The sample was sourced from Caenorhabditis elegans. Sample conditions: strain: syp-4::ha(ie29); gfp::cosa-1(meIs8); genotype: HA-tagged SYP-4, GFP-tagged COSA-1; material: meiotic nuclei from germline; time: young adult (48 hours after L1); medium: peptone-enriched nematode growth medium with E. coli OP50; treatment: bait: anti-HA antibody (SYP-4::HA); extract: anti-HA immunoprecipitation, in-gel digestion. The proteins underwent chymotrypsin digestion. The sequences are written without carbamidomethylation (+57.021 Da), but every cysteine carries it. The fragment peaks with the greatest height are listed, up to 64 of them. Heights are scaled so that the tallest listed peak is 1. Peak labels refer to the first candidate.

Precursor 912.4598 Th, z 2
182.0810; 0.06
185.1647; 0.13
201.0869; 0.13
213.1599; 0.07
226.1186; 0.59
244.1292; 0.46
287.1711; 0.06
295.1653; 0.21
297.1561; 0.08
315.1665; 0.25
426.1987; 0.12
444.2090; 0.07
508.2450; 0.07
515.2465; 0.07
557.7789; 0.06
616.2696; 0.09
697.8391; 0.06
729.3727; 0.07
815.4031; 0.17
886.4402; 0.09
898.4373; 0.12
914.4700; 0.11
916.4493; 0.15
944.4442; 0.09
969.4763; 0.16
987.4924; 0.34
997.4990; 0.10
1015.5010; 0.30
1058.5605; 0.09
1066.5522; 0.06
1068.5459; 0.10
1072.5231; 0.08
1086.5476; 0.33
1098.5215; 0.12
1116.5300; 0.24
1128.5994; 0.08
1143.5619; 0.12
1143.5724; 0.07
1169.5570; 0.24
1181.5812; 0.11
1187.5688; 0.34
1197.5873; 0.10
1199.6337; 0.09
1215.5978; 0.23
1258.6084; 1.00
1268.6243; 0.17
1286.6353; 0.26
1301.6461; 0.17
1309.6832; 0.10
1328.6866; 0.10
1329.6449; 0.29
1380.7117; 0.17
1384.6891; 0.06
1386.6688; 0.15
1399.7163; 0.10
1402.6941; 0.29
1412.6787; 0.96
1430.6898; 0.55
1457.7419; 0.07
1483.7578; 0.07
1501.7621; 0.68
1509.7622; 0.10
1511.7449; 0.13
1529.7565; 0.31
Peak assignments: 182.0810 -> y1+, 185.1647 -> int(VI-CO), 201.0869 -> int(AE), 213.1599 -> int(VI), 226.1186 -> b3-H2O+, 244.1292 -> b3+, 287.1711 -> a4+, 295.1653 -> y2+, 297.1561 -> b4-H2O+, 315.1665 -> b4+, 426.1987 -> b5-H2O+, 444.2090 -> b5+, 515.2465 -> b6+, 914.4700 -> b9+, 997.4990 -> b10-H2O+, 1066.5522 -> y10+, 1143.5724 -> b12+, 1181.5812 -> y11+, 1258.6084 -> b13+, 1301.6461 -> a14+, 1309.6832 -> y12+, 1329.6449 -> b14+, 1380.7117 -> y13+, 1402.6941 -> a15+, 1412.6787 -> b15-H2O+, 1430.6898 -> b15+, 1501.7621 -> a16+, 1509.7622 -> y14+, 1511.7449 -> b16-H2O+, 1529.7565 -> b16+
Candidate: GSVAEAKDRTGADATVIY
Confidence: secure, 99%
Next best: nothing close
Molecular formula: C77H126N22O29 | Explained intensity: 60% | Protein's organism: Caenorhabditis elegans | Measured neutral mass: 1822.905 Da